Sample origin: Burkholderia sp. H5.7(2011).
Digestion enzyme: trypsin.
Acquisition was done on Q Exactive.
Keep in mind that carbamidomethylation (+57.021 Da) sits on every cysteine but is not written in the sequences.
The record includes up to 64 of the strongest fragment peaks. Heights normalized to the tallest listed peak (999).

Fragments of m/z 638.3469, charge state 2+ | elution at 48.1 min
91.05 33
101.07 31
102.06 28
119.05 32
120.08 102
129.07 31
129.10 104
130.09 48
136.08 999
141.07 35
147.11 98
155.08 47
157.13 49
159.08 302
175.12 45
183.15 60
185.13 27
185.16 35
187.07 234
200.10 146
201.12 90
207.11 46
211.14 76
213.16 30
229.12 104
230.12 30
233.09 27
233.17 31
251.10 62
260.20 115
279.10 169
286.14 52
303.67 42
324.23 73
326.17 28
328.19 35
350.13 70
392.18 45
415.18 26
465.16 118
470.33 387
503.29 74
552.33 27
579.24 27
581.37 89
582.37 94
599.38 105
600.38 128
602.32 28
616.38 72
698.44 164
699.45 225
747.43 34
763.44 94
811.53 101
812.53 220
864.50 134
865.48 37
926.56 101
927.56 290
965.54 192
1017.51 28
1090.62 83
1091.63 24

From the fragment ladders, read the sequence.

Converting the precursor at m/z 638.3469 (2+) to neutral mass gives 1274.679 Da.

y series, read from the C-terminus, starting from water plus a proton (19.018):
y1 147.11: +128.09 = K
y2 260.20: +113.09 = L/I
y4 470.33: +210.13 = a gap, perhaps L/I + P
y5 599.38: +129.05 = E
y6 698.44: +99.06 = V
y7 811.53: +113.09 = L/I
y8 926.56: +115.03 = D
Mass difference, last y ion to MH+: 349.13 = a gap, perhaps W + Y

The b ions, taken from the N-terminus, build up from a proton (1.007):
b? 187.07: +186.06 = a gap, perhaps W, or A + D, or E + G
b? 350.13: +163.06 = Y
b? 465.16: +115.03 = D

From these steps alone: (186.06 Da)YDLVE(210.13 Da)LK. Each L may be isoleucine.

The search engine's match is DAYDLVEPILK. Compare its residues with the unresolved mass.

186.06: DA, 186.064 by calculation
210.13: PI, 210.137 by calculation
Total: 1274.676 Da calculated, 1274.679 Da from the precursor.

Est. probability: 99%
Interpreted peaks: Y immonium (136.08), y4 (470.33), a2 (159.08), b2 (187.07), internal YD (279.10), y6 (698.44), b4 (465.16), y2 (260.20), y5 (599.38), y1-H2O (129.10), internal DL (229.12), y7 (811.53), y8 (926.56), y1 (147.11), internal DL-CO (201.12), y5-H2O (581.37), internal PI (211.14), internal PIL (324.23), b3 (350.13), internal YD-CO (251.10), internal PI-CO (183.15), y1-NH3 (130.09), internal YDL (392.18), internal LV-CO (185.16), internal DLV (328.19), internal LV (213.16), E immonium (102.06), internal VEP (326.17)